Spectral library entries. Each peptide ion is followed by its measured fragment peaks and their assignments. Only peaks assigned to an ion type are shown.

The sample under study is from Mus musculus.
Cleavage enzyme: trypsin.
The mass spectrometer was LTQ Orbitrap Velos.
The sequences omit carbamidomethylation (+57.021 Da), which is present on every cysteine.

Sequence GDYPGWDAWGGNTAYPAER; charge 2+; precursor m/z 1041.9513
ion at 1747.756, 6 (y16); ion at 1650.720, 11 (y15); ion at 1594.701, 5 (y14 13C)
ion at 1593.706, 5 (y14); ion at 1407.629, 33 (y13); ion at 1292.600, 39 (y12)
ion at 1221.568, 49 (y11); ion at 1204.545, 5 (y11-17); ion at 1035.485, 85 (y10)
ion at 1018.470, 6 (y10-17); ion at 978.459, 21 (y9); ion at 921.443, 7 (y8)
ion at 807.399, 13 (y7); ion at 713.301, 5 (PGWDAW internal); ion at 706.349, 15 (y6)
ion at 635.314, 27 (y5); ion at 618.285, 10 (y5-17); ion at 527.224, 16 (PGWDA internal)
ion at 472.252, 100 (y4); ion at 456.187, 58 (PGWD internal); ion at 455.225, 29 (y4-17)
ion at 375.202, 5 (y3); ion at 373.151, 6 (WDA internal); ion at 358.176, 5 (y3-17)
ion at 341.159, 26 (PGW internal); ion at 336.115, 5 (b3); ion at 304.164, 5 (y2)
ion at 302.112, 5 (WD internal); ion at 298.141, 8 (PAE internal); ion at 287.134, 5 (y2-17)
ion at 244.108, 6 (GW internal); ion at 175.119, 35 (y1); ion at 159.092, 39 (imm(W))
ion at 158.093, 5 (y1-17); ion at 155.081, 14 (PG internal)
Match probability: 0.99